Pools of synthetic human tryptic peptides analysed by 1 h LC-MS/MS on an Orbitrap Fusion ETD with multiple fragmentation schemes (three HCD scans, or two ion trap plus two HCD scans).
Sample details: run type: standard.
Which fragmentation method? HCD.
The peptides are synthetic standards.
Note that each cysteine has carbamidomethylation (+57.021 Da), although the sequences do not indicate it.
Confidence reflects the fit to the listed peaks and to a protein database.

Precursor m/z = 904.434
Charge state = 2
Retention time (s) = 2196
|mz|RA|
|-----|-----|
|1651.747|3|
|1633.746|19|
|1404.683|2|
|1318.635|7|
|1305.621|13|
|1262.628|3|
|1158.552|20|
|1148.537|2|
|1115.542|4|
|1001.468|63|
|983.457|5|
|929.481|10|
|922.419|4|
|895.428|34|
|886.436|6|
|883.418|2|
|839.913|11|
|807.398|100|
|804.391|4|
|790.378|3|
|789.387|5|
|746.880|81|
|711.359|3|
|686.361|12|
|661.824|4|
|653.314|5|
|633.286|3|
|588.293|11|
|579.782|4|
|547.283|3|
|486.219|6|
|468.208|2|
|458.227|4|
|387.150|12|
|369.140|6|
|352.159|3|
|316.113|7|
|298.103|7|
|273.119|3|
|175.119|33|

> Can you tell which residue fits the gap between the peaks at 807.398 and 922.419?
The separation is 115.021, consistent with aspartate (D) at residue mass 115.027.

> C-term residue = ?
The residue is arginine (R).

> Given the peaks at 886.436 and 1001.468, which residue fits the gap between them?
The match is aspartate (D): gap 115.032, residue mass 115.027.

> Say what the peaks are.
175.119 is y1+ +R, 547.283 is y5+, 807.398 is y7+ +PY, 922.419 is y8+ +D, 588.293 is y10++ +PR, 661.824 is y11++ +F, 711.359 is y12++ +V, 746.880 is y13++ +A, 804.391 is y14++ +D, 839.913 is y15++ +A, 316.113 is b3+ +EAD, 387.150 is b4+ +A, 486.219 is b5+ +V, 633.286 is b6+ +F, 886.436 is b8+ +PR, 1001.468 is b9+ +D, 1633.746 is b15+, 273.119 is y2-NH3+, 789.387 is y7-H2O+, 790.378 is y7-NH3+, 1158.552 is y10-NH3+, 579.782 is y10-NH3++, 1305.621 is y11-NH3+, 653.314 is y11-NH3++, 1404.683 is y12-NH3+, 298.103 is b3-H2O+, 369.140 is b4-H2O+, 468.208 is b5-H2O+, 983.457 is b9-H2O+, 458.227 is a5+, 895.428 is p-H2O++

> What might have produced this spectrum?
EADAVFPRDPYGSLDR, probability 0.99

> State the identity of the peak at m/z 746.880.
Peak at m/z 746.880, assigned y13++: the last 13 residues (AVFPRDPYGSLDR), charge 2+.

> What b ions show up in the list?
b3, b4, b5, b6, b8, b9 and b15.

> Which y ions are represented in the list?
y1, y5, y7, y8, y10, y11, y12, y13, y14 and y15.

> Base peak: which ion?
m/z 807.398 is labelled y7+, which refers to the last 7 residues (PYGSLDR), charge 1+.